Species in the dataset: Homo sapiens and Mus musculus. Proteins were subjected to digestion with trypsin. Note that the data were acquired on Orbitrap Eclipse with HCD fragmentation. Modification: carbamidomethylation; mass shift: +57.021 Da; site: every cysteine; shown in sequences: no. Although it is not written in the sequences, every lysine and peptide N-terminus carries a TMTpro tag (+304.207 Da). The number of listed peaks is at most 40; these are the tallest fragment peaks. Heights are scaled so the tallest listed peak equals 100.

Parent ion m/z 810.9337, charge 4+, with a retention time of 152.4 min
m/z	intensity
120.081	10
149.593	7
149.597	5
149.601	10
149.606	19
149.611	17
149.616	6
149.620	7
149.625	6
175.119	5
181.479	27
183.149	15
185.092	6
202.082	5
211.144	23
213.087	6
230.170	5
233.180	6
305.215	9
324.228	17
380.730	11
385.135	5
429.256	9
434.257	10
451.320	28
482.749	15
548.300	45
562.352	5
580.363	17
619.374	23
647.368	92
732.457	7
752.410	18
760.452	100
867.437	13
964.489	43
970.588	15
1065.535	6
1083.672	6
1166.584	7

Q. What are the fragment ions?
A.
451.320  y1+
580.363  y2+
752.410  y4+
867.437  y5+
964.489  y6+
482.749  y6++
1065.535  y7+
1166.584  y8+
434.257  b1+
548.300  b2+
647.368  b3+
760.452  b4+
970.588  b6+
1083.672  b7+
562.352  y2-H2O+
619.374  a3+
732.457  a4+
183.149  int IP-CO
185.092  int PD-CO
202.082  int SN
211.144  int IP
213.087  int PD
324.228  int IPL
385.135  int PDGD
120.081  imm. F
305.215  tag ion

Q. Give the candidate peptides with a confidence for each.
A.
1. ENVIPLLVTSNSDQFLTTPDGDEK (very high)